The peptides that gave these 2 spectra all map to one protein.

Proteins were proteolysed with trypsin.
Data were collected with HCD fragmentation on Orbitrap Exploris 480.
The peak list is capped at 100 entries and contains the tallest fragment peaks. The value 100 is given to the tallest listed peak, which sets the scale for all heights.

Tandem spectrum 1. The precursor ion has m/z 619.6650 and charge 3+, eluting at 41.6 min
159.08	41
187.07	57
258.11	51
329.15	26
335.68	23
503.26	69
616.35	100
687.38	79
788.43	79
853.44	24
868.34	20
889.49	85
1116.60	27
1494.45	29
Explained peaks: 503.26 = y4, 616.35 = y5, 687.38 = y6, 788.43 = y7, 889.49 = y8, 1116.60 = y11, 187.07 = b2, 258.11 = b3, 329.15 = b4, 335.68 = y6-NH3(2+), 159.08 = a2
Peptide candidates: {"GEAAVEIAAGVTTALEQAR": "99%"}

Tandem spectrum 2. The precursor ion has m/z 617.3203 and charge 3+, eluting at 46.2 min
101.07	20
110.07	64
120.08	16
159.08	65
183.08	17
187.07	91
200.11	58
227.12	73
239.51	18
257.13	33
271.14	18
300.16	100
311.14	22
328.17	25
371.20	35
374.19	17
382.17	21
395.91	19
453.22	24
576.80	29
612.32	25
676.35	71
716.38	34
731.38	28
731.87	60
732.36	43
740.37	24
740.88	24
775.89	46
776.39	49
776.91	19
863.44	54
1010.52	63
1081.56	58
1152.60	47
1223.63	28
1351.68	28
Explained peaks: 227.12 = y2, 374.19 = y3, 716.38 = y6, 863.44 = y7, 1010.52 = y8, 1081.56 = y9, 1152.60 = y10, 576.80 = y10(2+), 1223.63 = y11, 612.32 = y11(2+), 1351.68 = y13, 676.35 = y13(2+), 740.37 = y14(2+), 775.89 = y15(2+), 187.07 = b2, 300.16 = b3, 371.20 = b4, 731.38 = y14-H2O(2+), 731.87 = y14-NH3(2+), 159.08 = a2, 200.11 = internal AQ, 257.13 = internal AQG, 271.14 = internal GAAA, 328.17 = internal AQGA, 101.07 = immonium Q, 110.07 = immonium H, 120.08 = immonium F, 776.39 = y15(2+) M+1
Peptide candidates: {"DAIAQGAAAAFFKDVFHA": "90%"}

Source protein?
Anthranilate phosphoribosyltransferase (trpD, A0A4P6HNZ5, Solidesulfovibrio carbinolicus).

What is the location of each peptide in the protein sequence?
GEAAVEIAAGVTTALEQAR (50-68), DAIAQGAAAAFFKDVFHA (319-336).

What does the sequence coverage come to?
11% coverage, from 37 of 336 residues.